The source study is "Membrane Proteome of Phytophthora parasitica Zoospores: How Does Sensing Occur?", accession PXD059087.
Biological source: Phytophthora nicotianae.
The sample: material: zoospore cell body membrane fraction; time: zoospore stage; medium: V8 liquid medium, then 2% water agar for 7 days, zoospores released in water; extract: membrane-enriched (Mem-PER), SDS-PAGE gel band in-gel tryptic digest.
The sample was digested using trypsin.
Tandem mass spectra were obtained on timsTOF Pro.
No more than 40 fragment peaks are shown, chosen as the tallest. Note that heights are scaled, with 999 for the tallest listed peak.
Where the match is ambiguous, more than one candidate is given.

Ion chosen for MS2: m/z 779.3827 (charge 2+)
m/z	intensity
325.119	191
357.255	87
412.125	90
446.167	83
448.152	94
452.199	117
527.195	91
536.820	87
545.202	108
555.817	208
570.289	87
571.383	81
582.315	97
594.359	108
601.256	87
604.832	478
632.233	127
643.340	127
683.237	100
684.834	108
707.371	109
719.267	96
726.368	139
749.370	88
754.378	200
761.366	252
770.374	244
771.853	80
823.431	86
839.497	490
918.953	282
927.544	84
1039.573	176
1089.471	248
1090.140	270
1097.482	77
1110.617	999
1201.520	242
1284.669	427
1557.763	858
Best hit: DGTC[Propionamide]PSSPGNTLPLK
How sure: 0.90
Calculated mass: 1556.7505 Da; Precursor mass error: +0.2 ppm; Intensity explained: 53%; Bond coverage: 7 of 14; Precursor neutral mass: 1556.751 Da
Peaks accounted for: y3+ = 357.26, b4+ = 448.15, b5-H2O+ = 527.20, b5+ = 545.20, y11++ = 555.82, y5+ = 571.38, b6+ = 632.23, y13-NH3++ = 684.83, b7+ = 719.27, parent-H2O++ = 770.37, y8+ = 839.50, y11+ = 1110.62, b12+ = 1201.52, y12+ = 1284.67, parent+ = 1557.76